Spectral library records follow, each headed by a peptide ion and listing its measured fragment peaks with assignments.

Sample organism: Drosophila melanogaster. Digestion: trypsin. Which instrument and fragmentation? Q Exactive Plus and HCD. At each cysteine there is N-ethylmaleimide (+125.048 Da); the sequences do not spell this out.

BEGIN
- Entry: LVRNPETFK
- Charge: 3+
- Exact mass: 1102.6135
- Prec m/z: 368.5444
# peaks
84.045,10[imm E-H2O] 84.081,24[imm K-NH3] 86.097,100[imm L/I]
87.056,3[imm N] 88.040,5 97.169,5
101.060,8 101.071,4 102.055,4[imm E]
110.072,6 112.087,4[imm R-NH3] 115.087,5
120.081,19[imm F] 125.096,2 129.102,31[y1-H2O]
130.086,9[y1-NH3] 136.076,10 144.066,5
147.113,19[y1] 157.134,4 159.113,4
167.056,7 173.128,7 175.119,11
185.128,2 185.165,10[a2] 187.144,5
189.087,4 199.071,2 199.181,2
199.966,2 201.123,3 211.977,3
215.139,3 221.128,3 226.119,3
244.166,6 246.156,3 252.135,3
255.966,10 258.145,3 260.648,2
268.040,6 288.120,3 294.181,3[y2]
299.062,7 311.166,5[y5^2] 327.078,4
356.691,3 392.210,4 395.230,6[y3]
427.727,10 432.256,5 446.238,8[y7^2]
455.310,2[a4] 466.278,3[b4-NH3] 469.253,4
483.303,8[b4] 485.277,2 485.770,6
495.772,16[y8^2] 508.279,2 534.795,3
553.372,3
END
Assignment confidence: 99%

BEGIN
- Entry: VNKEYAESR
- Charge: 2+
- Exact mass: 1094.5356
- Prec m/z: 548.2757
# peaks
84.081,33[imm K-NH3] 86.097,6 97.168,27
101.071,11 106.091,6 110.072,23
118.947,6 129.066,8 129.102,93
136.647,7 147.113,10 159.052,6
160.155,6 161.793,6 166.085,8
169.097,10 175.119,25[y1] 197.092,13[b2-NH3]
210.408,6 214.119,32[b2] 223.350,6
225.082,15 226.119,22 226.155,12
228.894,7 237.460,6 243.146,23[int. NK]
244.166,12 262.151,36[y2] 264.443,6
269.890,6 325.189,8[b3-NH3] 329.985,6
342.214,9[b3] 383.158,8 389.016,6
391.192,7[y3] 416.718,9 426.229,9
433.206,8[y7-NH3^2] 433.251,8 438.271,17
441.720,81[y7^2] 454.229,7[b4-NH3] 462.231,24[y4]
471.257,26[b4] 483.273,10 483.777,20
490.230,12[y8-NH3^2] 498.741,87[y8^2] 504.226,19
530.274,9 530.755,11 538.301,14
539.268,21[prec-H2O^2] 539.762,52[prec-NH3^2] 607.284,7[y5-H2O]
625.295,80[y5] 753.388,8 754.338,100[y6]
757.939,7 807.471,10 882.433,41[y7]
1007.449,12
END
Assignment confidence: 99%